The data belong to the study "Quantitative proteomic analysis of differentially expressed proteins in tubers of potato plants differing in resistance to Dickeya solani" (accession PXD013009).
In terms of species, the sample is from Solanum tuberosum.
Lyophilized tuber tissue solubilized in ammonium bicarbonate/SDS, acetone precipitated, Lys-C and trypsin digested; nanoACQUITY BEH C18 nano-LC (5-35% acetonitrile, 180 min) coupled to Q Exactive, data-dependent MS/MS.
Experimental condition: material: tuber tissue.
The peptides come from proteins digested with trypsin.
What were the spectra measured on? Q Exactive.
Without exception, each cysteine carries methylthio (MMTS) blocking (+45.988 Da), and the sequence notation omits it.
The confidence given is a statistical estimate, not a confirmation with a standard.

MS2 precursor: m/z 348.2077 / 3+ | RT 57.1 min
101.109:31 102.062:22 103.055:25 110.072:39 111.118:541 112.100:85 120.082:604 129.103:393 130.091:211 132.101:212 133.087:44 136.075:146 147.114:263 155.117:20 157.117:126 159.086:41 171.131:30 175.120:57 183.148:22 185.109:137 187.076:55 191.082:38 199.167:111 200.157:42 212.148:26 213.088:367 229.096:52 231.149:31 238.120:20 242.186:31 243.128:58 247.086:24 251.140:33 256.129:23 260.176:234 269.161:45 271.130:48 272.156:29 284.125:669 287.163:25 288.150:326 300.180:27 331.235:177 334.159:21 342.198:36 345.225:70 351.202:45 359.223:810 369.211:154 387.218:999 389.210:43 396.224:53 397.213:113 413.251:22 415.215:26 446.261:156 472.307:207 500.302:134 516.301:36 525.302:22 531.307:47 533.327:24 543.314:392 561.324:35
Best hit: RMVIPDALK
ID confidence: very strong
Matched intensity: 59% | Bond coverage: 6 of 8 | Precursor neutral mass: 1041.601 Da | Order not shown by the fragments: R1-M2, A7-L8
Peak assignments: Imm-K 101.109 | y1-H2O 129.103 | y1 147.114 | b3-H2O²⁺ 185.109 | internal PD 213.088 | y2-H2O 242.186 | internal PDA 284.125 | b2 288.150 | y3 331.235 | a3 359.223 | b3-H2O 369.211 | b3 387.218 | y4 446.261 | a4 472.307 | b4 500.302 | y5-H2O 525.302 | y5 543.314